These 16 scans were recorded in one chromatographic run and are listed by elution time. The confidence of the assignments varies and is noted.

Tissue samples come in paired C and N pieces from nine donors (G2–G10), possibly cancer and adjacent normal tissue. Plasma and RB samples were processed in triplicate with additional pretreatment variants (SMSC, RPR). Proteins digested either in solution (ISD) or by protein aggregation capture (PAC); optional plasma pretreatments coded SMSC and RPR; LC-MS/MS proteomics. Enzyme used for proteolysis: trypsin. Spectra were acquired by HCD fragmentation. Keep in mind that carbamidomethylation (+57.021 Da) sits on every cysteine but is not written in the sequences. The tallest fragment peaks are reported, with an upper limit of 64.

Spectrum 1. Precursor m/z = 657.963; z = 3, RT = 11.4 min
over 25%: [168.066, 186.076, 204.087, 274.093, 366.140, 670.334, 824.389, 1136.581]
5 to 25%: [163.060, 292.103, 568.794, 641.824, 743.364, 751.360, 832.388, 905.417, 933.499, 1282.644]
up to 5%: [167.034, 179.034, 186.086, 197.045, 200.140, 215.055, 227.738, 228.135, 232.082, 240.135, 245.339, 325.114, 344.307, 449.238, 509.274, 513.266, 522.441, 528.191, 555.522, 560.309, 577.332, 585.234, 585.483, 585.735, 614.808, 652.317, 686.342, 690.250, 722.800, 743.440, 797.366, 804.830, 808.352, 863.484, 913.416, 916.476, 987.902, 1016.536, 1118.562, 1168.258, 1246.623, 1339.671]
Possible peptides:
#1 NLEKNSTK plus an N-glycan near 1038 Da; its composition is open | probable
Peak assignments: 449.238 -> y4, 577.332 -> y5, 228.135 -> b2, 686.342 -> b6, 560.309 -> y5-NH3, 200.140 -> a2, 168.066 -> oxonium HexNAc-2H2O, 186.076 -> oxonium HexNAc-H2O, 204.087 -> oxonium HexNAc, 366.140 -> oxonium HexHexNAc, 528.191 -> oxonium Hex2HexNAc, 568.794 -> Y1 2+, 641.824 -> Y1+Fuc 2+, 670.334 -> Y2 2+, 743.364 -> Y2+Fuc 2+, 751.360 -> Y3 2+, 832.388 -> Y4 2+, 913.416 -> Y5 2+, 933.499 -> Y0, 1136.581 -> Y1, 1282.644 -> Y1+Fuc, 1339.671 -> Y2

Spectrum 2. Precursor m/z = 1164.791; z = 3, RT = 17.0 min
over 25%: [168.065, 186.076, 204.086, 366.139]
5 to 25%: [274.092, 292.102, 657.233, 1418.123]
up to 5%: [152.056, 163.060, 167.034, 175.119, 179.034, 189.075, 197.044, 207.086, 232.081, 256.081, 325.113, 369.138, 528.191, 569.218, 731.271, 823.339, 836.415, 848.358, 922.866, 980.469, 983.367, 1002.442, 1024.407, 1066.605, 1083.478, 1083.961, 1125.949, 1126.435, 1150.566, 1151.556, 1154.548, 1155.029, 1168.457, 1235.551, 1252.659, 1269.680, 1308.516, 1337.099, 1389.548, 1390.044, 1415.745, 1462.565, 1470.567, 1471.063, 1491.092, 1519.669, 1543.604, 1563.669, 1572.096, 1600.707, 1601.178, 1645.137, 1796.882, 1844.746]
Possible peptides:
#1 FANNTEGQCGTCTNDR, glycosylated (about 1648 Da of glycan, composition uncertain) | probable
Peak assignments: 175.119 -> y1, 823.339 -> y7, 983.367 -> y8, 1168.457 -> y10, 168.065 -> oxonium HexNAc-2H2O, 186.076 -> oxonium HexNAc-H2O, 204.086 -> oxonium HexNAc, 366.139 -> oxonium HexHexNAc, 528.191 -> oxonium Hex2HexNAc, 922.866 -> Y0 2+, 1024.407 -> Y1 2+, 1125.949 -> Y2 2+, 1844.746 -> Y0

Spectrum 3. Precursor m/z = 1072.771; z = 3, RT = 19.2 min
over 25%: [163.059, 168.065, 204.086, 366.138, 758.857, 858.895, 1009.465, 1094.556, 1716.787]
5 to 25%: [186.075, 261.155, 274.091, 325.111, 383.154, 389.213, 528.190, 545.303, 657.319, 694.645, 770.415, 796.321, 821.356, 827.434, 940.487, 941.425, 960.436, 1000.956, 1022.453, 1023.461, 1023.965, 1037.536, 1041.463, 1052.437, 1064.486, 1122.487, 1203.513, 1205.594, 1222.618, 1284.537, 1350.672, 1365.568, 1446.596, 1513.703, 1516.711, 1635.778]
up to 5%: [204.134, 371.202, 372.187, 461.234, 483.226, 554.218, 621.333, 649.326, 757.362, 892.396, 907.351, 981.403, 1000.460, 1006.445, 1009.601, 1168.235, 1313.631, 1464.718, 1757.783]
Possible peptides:
#1 AEPPLN[+1702.5813]ASASDQGEK | probable
Share of listed intensity explained: 40%
Peak assignments: 461.234 -> y4, 821.356 -> y8, 892.396 -> y9, 1006.445 -> y10, 1313.631 -> y13, 657.319 -> y13 2+, 168.065 -> oxonium HexNAc-2H2O, 186.075 -> oxonium HexNAc-H2O, 204.086 -> oxonium HexNAc, 366.138 -> oxonium HexHexNAc, 528.190 -> oxonium Hex2HexNAc, 694.645 -> Y3 3+, 757.362 -> Y0 2+, 858.895 -> Y1 2+, 960.436 -> Y2 2+, 1041.463 -> Y3 2+, 1122.487 -> Y4 2+, 1203.513 -> Y5 2+, 1513.703 -> Y0, 1716.787 -> Y1

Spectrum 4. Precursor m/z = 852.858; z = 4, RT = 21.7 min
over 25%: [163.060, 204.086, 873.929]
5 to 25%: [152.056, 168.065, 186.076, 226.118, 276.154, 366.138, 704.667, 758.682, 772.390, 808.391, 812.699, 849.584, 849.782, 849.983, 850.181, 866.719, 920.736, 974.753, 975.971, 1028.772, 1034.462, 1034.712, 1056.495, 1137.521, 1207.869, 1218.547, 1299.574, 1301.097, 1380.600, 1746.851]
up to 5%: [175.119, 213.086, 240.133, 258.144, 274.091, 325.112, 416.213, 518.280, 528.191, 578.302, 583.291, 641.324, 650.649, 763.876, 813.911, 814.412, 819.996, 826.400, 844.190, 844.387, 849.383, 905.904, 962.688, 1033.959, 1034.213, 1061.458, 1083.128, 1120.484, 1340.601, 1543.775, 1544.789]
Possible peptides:
#1 KWGHN[+1864.6342]ITEFQQR | probable
Share of listed intensity explained: 43%
Peak assignments: 175.119 -> y1, 578.302 -> y4, 808.391 -> y6, 168.065 -> oxonium HexNAc-2H2O, 186.076 -> oxonium HexNAc-H2O, 204.086 -> oxonium HexNAc, 366.138 -> oxonium HexHexNAc, 528.191 -> oxonium Hex2HexNAc, 650.649 -> Y2 3+, 704.667 -> Y3 3+, 758.682 -> Y4 3+, 772.390 -> Y0 2+, 812.699 -> Y5 3+, 873.929 -> Y1 2+, 1056.495 -> Y3 2+, 1137.521 -> Y4 2+, 1218.547 -> Y5 2+, 1543.775 -> Y0, 1746.851 -> Y1, 1544.789 -> Y0 isotope

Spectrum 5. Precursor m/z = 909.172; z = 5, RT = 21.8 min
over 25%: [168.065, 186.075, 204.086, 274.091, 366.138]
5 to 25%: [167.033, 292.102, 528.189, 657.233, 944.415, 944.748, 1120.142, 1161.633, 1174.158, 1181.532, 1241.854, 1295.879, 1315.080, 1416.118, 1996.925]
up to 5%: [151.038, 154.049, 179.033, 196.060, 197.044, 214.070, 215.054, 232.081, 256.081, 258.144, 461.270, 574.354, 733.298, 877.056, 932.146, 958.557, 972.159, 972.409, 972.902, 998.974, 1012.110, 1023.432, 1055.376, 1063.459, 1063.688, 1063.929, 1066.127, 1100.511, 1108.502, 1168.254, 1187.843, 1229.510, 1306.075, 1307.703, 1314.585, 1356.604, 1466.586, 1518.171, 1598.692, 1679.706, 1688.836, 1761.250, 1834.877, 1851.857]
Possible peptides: unidentified

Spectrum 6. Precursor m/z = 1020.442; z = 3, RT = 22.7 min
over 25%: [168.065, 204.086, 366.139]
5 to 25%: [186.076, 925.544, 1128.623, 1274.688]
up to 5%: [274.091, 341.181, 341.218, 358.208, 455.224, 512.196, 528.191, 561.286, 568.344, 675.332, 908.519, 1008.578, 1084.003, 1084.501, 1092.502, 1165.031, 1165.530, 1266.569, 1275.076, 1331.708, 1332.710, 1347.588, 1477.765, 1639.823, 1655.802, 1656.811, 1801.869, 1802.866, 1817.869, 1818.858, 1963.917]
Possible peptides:
#1 LLNINPN[+2133.7717]K | probable
Share of listed intensity explained: 91%
Peak assignments: 358.208 -> y3, 341.218 -> b3, 568.344 -> b5, 341.181 -> y3-NH3, 455.224 -> y4-NH3, 168.065 -> oxonium HexNAc-2H2O, 186.076 -> oxonium HexNAc-H2O, 204.086 -> oxonium HexNAc, 366.139 -> oxonium HexHexNAc, 512.196 -> oxonium HexHexNAcFuc, 528.191 -> oxonium Hex2HexNAc, 925.544 -> Y0, 1128.623 -> Y1, 1274.688 -> Y1+Fuc, 1331.708 -> Y2, 1477.765 -> Y2+Fuc, 1655.802 -> Y4, 1817.869 -> Y5, 1332.710 -> Y2 isotope, 1656.811 -> Y4 isotope, 1818.858 -> Y5 isotope

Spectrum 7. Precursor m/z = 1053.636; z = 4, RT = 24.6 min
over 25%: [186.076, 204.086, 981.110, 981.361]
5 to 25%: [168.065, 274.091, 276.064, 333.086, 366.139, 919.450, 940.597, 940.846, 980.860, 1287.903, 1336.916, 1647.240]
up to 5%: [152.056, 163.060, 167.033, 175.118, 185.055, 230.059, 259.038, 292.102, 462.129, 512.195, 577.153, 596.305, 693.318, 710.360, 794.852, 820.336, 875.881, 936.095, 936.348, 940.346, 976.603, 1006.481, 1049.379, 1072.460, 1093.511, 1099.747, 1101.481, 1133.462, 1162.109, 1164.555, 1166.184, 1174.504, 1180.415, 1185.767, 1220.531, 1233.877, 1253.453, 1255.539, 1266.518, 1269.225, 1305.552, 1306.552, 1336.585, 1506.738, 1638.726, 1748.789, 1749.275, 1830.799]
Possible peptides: not identified

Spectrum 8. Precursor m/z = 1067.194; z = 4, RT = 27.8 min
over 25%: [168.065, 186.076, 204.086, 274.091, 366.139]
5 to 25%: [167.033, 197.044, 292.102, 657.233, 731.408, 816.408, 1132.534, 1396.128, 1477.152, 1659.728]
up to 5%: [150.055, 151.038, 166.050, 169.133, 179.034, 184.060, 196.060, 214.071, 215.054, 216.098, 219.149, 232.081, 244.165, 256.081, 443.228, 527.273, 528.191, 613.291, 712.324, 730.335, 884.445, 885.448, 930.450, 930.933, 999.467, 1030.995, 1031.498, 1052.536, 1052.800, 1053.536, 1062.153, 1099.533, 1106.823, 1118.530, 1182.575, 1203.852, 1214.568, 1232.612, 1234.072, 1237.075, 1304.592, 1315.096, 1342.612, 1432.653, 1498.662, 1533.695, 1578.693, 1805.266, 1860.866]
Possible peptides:
#1 FVQGN[+2204.7724]STEVACHPGYGLPK | probable
Share of listed intensity explained: 76%
Peak assignments: 244.165 -> y2, 731.408 -> y7, 1099.533 -> y10, 443.228 -> y12 3+, 219.149 -> a2, 168.065 -> oxonium HexNAc-2H2O, 186.076 -> oxonium HexNAc-H2O, 204.086 -> oxonium HexNAc, 274.091 -> oxonium NeuAc-H2O, 292.102 -> oxonium NeuAc, 366.139 -> oxonium HexHexNAc, 528.191 -> oxonium Hex2HexNAc, 657.233 -> oxonium HexHexNAcNeuAc, 1030.995 -> Y0 2+, 1132.534 -> Y1 2+, 1234.072 -> Y2 2+, 1315.096 -> Y3 2+, 1396.128 -> Y4 2+, 1477.152 -> Y5 2+, 1031.498 -> Y0 2+ isotope

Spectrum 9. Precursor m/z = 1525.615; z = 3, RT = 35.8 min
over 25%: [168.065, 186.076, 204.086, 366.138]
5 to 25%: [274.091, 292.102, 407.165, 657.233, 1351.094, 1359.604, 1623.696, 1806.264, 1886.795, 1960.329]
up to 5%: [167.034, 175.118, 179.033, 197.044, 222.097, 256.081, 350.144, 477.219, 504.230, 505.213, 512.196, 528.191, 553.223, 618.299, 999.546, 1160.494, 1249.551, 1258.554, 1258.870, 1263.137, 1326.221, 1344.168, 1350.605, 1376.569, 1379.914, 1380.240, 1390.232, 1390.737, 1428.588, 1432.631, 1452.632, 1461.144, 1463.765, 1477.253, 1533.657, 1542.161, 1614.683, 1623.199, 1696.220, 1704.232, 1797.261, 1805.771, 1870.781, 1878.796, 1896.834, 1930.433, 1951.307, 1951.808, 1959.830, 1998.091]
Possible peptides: unidentified

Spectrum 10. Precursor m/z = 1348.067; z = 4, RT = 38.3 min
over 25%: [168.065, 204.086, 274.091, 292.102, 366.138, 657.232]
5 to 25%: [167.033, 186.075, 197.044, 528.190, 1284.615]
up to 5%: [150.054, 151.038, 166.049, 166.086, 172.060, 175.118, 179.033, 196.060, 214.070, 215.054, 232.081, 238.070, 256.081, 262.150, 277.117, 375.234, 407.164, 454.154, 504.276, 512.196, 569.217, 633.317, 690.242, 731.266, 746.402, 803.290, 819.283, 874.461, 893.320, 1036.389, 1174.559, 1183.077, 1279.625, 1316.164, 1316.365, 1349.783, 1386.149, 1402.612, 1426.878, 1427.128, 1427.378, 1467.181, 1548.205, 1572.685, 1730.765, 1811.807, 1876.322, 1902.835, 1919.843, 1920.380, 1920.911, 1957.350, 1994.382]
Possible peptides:
#1 AALAAFNAQNNGSNFQLEEISR with an N-glycan of about 3024 Da, composition not settled | probable
Peak assignments: 175.118 -> y1, 262.150 -> y2, 375.234 -> y3, 504.276 -> y4, 633.317 -> y5, 746.402 -> y6, 874.461 -> y7, 1279.625 -> y11, 168.065 -> oxonium HexNAc-2H2O, 186.075 -> oxonium HexNAc-H2O, 204.086 -> oxonium HexNAc, 274.091 -> oxonium NeuAc-H2O, 292.102 -> oxonium NeuAc, 366.138 -> oxonium HexHexNAc, 512.196 -> oxonium HexHexNAcFuc, 528.190 -> oxonium Hex2HexNAc, 657.232 -> oxonium HexHexNAcNeuAc, 1183.077 -> Y0 2+, 1284.615 -> Y1 2+, 1386.149 -> Y2 2+, 1467.181 -> Y3 2+, 1548.205 -> Y4 2+

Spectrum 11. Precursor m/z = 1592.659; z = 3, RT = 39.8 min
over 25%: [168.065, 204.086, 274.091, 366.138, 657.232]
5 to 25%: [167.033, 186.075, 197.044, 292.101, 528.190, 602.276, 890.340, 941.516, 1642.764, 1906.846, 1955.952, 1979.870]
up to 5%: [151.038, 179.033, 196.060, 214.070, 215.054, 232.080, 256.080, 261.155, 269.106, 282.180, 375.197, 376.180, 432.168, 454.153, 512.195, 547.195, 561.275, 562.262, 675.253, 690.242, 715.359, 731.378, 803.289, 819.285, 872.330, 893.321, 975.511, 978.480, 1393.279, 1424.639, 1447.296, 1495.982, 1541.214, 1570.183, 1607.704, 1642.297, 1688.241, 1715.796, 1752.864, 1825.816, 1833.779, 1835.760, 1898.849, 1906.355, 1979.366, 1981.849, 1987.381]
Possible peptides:
#1 YTGNASALFILPDQDK, glycosylated (about 3023 Da of glycan, composition uncertain) | probable
Peak assignments: 602.276 -> y5, 715.359 -> y6, 975.511 -> y8, 168.065 -> oxonium HexNAc-2H2O, 186.075 -> oxonium HexNAc-H2O, 204.086 -> oxonium HexNAc, 274.091 -> oxonium NeuAc-H2O, 292.101 -> oxonium NeuAc, 366.138 -> oxonium HexHexNAc, 528.190 -> oxonium Hex2HexNAc, 657.232 -> oxonium HexHexNAcNeuAc, 978.480 -> Y1 2+, 1752.864 -> Y0, 1955.952 -> Y1

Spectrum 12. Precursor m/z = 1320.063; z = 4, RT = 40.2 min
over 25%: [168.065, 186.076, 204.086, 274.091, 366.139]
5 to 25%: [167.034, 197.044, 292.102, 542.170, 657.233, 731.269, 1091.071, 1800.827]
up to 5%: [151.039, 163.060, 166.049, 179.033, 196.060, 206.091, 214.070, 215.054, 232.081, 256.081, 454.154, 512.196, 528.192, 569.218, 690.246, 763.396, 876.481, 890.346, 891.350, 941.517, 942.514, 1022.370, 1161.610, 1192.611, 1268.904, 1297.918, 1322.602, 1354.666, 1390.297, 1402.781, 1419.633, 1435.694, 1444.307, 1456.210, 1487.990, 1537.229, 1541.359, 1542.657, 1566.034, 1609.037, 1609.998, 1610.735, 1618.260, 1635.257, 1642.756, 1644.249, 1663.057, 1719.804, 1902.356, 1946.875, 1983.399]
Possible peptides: unknown

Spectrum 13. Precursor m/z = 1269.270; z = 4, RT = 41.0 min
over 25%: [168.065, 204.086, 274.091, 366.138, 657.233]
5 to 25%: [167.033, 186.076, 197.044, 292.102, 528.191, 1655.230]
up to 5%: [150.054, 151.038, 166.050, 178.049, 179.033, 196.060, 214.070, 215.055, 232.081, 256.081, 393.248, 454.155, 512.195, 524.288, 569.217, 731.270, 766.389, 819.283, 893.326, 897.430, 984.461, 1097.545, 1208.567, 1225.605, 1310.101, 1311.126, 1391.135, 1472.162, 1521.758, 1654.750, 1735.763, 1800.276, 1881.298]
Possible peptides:
#1 TLNQSSDELQLSMGNAMFVK carrying about 2861 Da of N-glycan of unsettled composition | probable
Peak assignments: 393.248 -> y3, 524.288 -> y4, 766.389 -> y7, 897.430 -> y8, 984.461 -> y9, 1097.545 -> y10, 1225.605 -> y11, 1208.567 -> y11-NH3, 168.065 -> oxonium HexNAc-2H2O, 186.076 -> oxonium HexNAc-H2O, 204.086 -> oxonium HexNAc, 274.091 -> oxonium NeuAc-H2O, 292.102 -> oxonium NeuAc, 366.138 -> oxonium HexHexNAc, 528.191 -> oxonium Hex2HexNAc, 657.233 -> oxonium HexHexNAcNeuAc, 1310.101 -> Y2 2+, 1391.135 -> Y3 2+, 1472.162 -> Y4 2+

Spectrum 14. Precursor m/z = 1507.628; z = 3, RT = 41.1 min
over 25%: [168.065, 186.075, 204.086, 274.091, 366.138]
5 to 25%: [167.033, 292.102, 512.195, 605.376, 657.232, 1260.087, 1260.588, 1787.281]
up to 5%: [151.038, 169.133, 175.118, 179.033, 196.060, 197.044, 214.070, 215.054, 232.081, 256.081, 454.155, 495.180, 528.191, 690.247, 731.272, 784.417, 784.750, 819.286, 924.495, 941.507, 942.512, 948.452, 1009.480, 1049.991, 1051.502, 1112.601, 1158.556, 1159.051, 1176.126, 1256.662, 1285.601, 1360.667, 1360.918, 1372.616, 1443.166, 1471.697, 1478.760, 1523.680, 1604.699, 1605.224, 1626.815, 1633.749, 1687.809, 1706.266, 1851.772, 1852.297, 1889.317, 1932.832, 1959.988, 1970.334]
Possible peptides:
#1 LGSYPVGGNVSFECEDGFILR with an N-glycan of about 2205 Da, composition not settled | probable
Peak assignments: 175.118 -> y1, 605.376 -> y5, 1009.480 -> y8, 1285.601 -> y10, 1372.616 -> y11, 1471.697 -> y12, 948.452 -> y17 2+, 168.065 -> oxonium HexNAc-2H2O, 186.075 -> oxonium HexNAc-H2O, 204.086 -> oxonium HexNAc, 274.091 -> oxonium NeuAc-H2O, 292.102 -> oxonium NeuAc, 366.138 -> oxonium HexHexNAc, 528.191 -> oxonium Hex2HexNAc, 657.232 -> oxonium HexHexNAcNeuAc, 1158.556 -> Y0 2+, 1260.087 -> Y1 2+, 1523.680 -> Y4 2+, 1604.699 -> Y5 2+, 1159.051 -> Y0 2+ isotope, 1260.588 -> Y1 2+ isotope

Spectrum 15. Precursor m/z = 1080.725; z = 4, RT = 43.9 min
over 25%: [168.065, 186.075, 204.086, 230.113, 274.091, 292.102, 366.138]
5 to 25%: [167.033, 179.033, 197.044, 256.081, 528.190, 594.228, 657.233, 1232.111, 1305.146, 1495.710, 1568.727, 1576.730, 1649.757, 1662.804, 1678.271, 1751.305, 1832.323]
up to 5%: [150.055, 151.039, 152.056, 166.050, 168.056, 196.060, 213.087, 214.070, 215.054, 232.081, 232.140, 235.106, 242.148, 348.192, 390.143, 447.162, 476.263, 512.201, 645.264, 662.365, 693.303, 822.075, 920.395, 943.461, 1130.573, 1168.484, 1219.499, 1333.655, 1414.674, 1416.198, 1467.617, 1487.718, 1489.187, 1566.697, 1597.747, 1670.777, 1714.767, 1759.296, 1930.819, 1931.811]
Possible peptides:
#1 AYIQEFQEFSKN[+2059.7349]ISVMLGR | probable
Share of listed intensity explained: 70%
Peak assignments: 232.140 -> y2, 476.263 -> y4, 662.365 -> y6, 235.106 -> b2, 348.192 -> b3, 168.065 -> oxonium HexNAc-2H2O, 186.075 -> oxonium HexNAc-H2O, 204.086 -> oxonium HexNAc, 274.091 -> oxonium NeuAc-H2O, 292.102 -> oxonium NeuAc, 366.138 -> oxonium HexHexNAc, 512.201 -> oxonium HexHexNAcFuc, 528.190 -> oxonium Hex2HexNAc, 657.233 -> oxonium HexHexNAcNeuAc, 943.461 -> Y3 3+, 1130.573 -> Y0 2+, 1232.111 -> Y1 2+, 1305.146 -> Y1+Fuc 2+, 1333.655 -> Y2 2+, 1414.674 -> Y3 2+, 1495.710 -> Y4 2+, 1576.730 -> Y5 2+, 242.148 -> int IQ

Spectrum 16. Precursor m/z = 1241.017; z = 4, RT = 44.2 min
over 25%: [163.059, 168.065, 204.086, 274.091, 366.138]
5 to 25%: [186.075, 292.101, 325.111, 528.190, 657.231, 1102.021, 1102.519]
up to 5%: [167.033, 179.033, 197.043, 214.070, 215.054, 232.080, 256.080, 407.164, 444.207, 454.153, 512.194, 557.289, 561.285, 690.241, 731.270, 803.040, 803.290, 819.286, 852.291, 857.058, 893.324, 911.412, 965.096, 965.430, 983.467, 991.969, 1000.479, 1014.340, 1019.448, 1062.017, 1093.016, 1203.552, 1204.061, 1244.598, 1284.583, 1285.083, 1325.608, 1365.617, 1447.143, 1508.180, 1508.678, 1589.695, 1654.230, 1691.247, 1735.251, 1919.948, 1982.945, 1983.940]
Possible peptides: no confident match